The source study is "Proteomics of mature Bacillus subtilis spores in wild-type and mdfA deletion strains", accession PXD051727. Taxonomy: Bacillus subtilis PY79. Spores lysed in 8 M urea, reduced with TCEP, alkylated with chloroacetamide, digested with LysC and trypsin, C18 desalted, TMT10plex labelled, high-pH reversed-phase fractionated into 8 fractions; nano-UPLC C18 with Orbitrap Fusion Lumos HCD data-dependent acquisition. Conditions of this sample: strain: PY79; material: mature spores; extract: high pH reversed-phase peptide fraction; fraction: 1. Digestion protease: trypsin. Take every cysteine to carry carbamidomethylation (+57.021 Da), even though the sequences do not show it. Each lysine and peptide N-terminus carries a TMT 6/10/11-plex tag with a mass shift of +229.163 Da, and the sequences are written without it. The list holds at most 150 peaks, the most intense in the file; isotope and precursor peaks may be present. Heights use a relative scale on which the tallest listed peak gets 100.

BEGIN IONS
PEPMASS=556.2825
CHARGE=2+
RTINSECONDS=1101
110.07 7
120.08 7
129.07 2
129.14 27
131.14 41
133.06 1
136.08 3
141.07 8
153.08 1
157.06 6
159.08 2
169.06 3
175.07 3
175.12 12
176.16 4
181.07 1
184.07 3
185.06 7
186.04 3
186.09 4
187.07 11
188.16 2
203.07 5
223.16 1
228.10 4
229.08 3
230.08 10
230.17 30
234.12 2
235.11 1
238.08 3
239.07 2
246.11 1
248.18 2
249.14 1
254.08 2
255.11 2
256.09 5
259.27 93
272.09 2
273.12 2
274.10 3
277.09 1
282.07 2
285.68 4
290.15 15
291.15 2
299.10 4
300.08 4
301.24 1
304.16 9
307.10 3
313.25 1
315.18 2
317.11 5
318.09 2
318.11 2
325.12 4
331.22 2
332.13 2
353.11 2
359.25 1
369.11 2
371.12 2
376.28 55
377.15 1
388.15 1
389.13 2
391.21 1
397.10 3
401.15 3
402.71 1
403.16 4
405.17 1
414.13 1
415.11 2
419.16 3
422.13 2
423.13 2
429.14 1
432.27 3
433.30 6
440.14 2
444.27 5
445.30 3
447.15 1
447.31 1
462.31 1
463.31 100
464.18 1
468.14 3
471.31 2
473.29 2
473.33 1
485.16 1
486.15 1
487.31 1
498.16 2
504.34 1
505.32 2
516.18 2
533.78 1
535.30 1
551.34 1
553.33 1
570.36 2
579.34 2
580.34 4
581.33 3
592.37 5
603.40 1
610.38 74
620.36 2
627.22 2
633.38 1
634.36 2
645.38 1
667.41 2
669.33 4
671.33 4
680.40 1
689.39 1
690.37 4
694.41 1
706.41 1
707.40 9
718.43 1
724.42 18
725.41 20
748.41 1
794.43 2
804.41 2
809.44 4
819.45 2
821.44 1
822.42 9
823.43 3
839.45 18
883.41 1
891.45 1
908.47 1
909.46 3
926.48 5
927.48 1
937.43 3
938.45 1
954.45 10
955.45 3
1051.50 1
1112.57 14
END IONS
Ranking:
* TTFQN[Deamidated]DR (leaning, 70%)
* none of these (doubtful, 30%)
Measured neutral mass: 1110.550 Da
Ions assigned: 120.08 = imm(F), 129.14 = reporter ion, 131.14 = reporter ion, 175.12 = y(1), 230.17 = tag ion, 273.12 = y(2)-NH3, 290.15 = y(2), 291.15 = y(2) iso1, 331.22 = b(1), 388.15 = y(3)-NH3, 405.17 = y(3), 432.27 = b(2), 551.34 = a(3), 579.34 = b(3), 689.39 = b(4)-H2O, 690.37 = b(4)-NH3, 707.40 = b(4), 794.43 = a(5), 804.41 = b(5)-H2O, 822.42 = b(5), 823.43 = b(5) iso1